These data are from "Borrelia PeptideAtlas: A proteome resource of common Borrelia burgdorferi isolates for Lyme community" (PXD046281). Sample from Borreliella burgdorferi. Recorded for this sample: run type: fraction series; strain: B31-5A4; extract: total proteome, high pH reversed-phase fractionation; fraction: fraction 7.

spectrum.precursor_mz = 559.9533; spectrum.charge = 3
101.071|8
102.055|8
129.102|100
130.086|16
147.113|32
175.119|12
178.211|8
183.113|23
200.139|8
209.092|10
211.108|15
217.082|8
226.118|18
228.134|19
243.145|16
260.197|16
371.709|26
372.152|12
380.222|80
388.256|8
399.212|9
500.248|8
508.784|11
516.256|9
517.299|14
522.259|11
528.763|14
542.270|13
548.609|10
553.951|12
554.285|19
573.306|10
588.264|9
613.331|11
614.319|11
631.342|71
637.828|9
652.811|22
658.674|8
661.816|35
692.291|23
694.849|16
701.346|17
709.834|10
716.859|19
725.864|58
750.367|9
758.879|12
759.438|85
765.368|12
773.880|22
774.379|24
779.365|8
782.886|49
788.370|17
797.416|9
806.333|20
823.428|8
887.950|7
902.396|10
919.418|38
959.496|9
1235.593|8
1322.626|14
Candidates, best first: no peptide assigned
Neutral mass: 1676.838 Da